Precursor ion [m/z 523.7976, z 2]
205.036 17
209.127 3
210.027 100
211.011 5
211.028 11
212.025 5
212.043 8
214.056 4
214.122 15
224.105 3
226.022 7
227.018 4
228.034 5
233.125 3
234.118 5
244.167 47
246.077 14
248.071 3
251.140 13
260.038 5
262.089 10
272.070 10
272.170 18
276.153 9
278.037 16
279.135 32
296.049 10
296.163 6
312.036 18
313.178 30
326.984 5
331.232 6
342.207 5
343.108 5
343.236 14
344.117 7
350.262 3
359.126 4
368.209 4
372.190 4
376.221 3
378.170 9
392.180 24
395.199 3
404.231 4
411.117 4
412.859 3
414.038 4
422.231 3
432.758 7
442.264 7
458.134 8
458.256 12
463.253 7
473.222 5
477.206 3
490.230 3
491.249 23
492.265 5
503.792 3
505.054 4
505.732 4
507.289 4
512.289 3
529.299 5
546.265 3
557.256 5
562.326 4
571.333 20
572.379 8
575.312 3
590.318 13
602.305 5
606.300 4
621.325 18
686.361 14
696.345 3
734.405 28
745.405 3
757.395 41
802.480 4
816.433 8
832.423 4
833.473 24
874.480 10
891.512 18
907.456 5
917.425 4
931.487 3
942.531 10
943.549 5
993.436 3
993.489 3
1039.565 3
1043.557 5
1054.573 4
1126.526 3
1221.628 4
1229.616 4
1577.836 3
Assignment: NVVLYDVPK
Estimated confidence: firm, 99%
Chemical formula: C49H79N11O14 | Calculated mass: 1045.5808 Da | Error: -0.1 ppm | Share of listed intensity explained: 26% | From protein: ATP-dependent RNA helicase MRH4, mitochondrial (MRH4, P53166) | Protein's organism: Saccharomyces cerevisiae | Residues the ladder does not order: N1-V2, P8-K9
Peak labels: 214.122 [b2] | 244.167 [y2] | 296.163 [b3-17] | 343.236 [y3] | 376.221 [internal VLY] | 392.180 [internal LYD] | 458.256 [y4] | 491.249 [internal VLYD] | 571.333 [b5-18] | 621.325 [y5] | 686.361 [b6-18] | 734.405 [y6] | 833.473 [y7]

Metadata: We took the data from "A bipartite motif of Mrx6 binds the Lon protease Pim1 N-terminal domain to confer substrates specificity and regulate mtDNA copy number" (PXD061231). The biological source of the sample is Saccharomyces cerevisiae. Sample conditions: material: mitochondria. Enzyme: trypsin. Mass spectrometer: impact II. Charge deconvolution was applied to those fragments whose charge was readable.